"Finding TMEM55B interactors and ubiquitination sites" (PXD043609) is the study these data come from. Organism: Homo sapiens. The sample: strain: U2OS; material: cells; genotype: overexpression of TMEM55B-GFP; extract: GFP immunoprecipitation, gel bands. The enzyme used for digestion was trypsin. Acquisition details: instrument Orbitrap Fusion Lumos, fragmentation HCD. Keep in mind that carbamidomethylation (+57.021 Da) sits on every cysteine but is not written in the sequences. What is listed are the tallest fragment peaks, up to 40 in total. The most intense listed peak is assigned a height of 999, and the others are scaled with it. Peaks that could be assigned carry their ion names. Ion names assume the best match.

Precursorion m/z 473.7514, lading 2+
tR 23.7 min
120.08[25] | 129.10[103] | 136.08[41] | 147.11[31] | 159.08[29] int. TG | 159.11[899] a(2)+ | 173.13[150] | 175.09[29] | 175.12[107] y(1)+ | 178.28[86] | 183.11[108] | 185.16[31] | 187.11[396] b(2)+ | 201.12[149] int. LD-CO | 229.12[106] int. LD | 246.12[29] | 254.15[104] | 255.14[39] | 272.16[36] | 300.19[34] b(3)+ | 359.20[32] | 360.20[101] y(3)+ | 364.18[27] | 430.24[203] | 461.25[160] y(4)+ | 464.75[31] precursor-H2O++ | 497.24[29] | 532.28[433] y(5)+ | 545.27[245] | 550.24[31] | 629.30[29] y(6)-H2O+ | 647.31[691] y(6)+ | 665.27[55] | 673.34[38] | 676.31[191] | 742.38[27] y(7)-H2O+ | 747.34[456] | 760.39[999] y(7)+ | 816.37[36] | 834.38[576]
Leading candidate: SVLDATGQR 0.99
Mods: none
Elemental formula: C38H67N13O15
Theoretical neutral mass: 945.4880 Da
Intensity explained: 61%
Bonds covered: 6 of 8
Taxon: Homo sapiens